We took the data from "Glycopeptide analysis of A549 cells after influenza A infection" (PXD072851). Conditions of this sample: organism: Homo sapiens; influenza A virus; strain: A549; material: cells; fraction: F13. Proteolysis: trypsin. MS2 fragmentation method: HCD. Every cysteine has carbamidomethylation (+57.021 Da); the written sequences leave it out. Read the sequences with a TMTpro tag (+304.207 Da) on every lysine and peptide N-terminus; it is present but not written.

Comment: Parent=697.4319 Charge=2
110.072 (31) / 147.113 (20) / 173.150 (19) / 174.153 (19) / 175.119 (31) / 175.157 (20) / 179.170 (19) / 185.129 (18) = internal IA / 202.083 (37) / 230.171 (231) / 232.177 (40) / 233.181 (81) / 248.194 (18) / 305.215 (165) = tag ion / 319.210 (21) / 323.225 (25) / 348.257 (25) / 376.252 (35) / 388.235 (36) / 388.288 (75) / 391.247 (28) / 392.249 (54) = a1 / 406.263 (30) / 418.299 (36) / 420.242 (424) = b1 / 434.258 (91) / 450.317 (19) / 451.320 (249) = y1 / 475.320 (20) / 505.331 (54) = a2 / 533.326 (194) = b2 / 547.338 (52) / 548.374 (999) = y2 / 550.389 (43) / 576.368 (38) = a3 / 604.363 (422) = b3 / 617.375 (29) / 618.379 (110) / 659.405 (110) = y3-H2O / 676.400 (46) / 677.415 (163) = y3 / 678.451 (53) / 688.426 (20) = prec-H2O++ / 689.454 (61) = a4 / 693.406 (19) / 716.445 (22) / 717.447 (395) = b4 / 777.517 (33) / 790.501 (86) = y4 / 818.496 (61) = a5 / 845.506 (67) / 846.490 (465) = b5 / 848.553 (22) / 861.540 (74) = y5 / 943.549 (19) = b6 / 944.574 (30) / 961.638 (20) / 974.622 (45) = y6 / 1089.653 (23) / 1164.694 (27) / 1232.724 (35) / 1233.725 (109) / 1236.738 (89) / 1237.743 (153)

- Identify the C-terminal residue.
  Lysine [K].

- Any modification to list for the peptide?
  Negative.

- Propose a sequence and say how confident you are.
  DIALEPK
Probability: 99%
Likely interfering peptide: ELAVQVK [z=2] - 547.338 is b2, 550.389 is y2, 618.379 is b3, 678.451 is y3, 777.517 is y4, 845.506 is b5, 848.553 is y5, 944.574 is b6, 961.638 is y6